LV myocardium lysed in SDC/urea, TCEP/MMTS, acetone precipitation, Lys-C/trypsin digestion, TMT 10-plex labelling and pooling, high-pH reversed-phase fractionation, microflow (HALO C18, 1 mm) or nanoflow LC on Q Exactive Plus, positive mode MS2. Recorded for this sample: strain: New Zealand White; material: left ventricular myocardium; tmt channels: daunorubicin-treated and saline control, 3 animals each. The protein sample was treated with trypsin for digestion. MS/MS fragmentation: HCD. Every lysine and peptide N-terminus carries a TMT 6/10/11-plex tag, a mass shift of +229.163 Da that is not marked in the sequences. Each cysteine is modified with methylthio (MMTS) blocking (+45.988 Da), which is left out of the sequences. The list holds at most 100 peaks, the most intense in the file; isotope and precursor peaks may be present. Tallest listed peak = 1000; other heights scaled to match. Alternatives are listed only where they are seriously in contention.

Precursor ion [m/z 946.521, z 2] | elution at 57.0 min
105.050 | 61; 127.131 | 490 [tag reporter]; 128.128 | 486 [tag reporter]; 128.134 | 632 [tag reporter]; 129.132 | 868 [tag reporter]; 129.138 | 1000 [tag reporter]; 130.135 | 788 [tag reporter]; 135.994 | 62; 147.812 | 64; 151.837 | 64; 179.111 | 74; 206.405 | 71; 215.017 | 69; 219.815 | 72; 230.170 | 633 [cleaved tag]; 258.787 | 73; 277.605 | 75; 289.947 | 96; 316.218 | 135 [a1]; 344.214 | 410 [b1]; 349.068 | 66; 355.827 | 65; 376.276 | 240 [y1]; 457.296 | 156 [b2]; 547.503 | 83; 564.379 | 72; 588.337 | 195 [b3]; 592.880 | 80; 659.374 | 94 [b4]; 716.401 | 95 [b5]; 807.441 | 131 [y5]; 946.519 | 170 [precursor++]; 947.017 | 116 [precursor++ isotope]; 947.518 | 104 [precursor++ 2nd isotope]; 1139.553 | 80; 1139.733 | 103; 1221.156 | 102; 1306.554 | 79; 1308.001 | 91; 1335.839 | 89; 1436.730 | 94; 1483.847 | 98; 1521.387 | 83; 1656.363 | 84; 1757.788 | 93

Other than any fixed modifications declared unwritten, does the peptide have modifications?
No, none to report.

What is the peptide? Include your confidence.
NIMAGLQQTNSEK
Estimated probability: 0.99
Other possibilities: none

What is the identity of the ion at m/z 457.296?
The annotation at m/z 457.296 is b2, which stands for the first 2 residues (NI), charge 1+.

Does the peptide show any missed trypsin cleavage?
Missed cleavages: none.

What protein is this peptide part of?
Calponin-homology (CH) domain-containing protein (G1TQ93), residues 118 to 130.